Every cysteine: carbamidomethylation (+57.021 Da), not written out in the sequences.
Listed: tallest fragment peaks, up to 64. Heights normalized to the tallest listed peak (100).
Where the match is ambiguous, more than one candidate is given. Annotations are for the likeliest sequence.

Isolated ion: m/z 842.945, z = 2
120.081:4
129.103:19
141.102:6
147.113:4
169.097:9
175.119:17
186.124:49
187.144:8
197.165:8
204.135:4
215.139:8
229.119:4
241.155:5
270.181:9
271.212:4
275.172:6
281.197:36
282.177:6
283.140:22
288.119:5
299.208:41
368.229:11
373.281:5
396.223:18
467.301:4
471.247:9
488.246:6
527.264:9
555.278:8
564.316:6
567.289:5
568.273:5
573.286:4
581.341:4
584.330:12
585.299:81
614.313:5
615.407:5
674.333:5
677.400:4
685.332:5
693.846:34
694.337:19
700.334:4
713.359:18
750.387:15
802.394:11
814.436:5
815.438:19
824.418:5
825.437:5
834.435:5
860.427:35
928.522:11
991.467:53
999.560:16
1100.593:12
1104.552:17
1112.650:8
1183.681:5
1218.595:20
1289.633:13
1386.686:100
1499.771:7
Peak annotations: {"imm(F)": 120.081, "b2-NH3": 169.097, "y1": 175.119, "b2": 186.124, "a3": 271.212, "b3-H2O": 281.197, "internal LPA": 282.177, "internal PAN": 283.140, "b3": 299.208, "internal LPAN": 396.223, "b5": 467.301, "y4": 488.246, "internal PANIM": 527.264, "b6-NH3": 564.316, "y5-H2O": 567.289, "y5-NH3": 568.273, "b6": 581.341, "y5": 585.299, "internal PANIMF": 674.333, "b7-NH3": 677.400, "y12-NH3++": 685.332, "y12++": 693.846, "y12++ isotope": 694.337, "y6": 713.359, "y13++": 750.387, "y14++": 814.436, "parent-NH3++": 834.435, "y7": 860.427, "y8": 991.467, "b10": 1100.593, "y9": 1104.552, "y10": 1218.595, "y11": 1289.633, "y12": 1386.686, "y13": 1499.771}
Possible sequences:
1. GKLPANIMFQPPTDR (confidence 0.99)
Modifications: none; Calculated monoisotopic mass: 1683.8767 Da; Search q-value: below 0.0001; Measured neutral mass: 1683.875 Da

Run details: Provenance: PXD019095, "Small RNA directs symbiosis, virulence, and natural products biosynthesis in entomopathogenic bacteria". Species: Photorhabdus laumondii. Protein cleavage by trypsin. MS instrument: Q Exactive.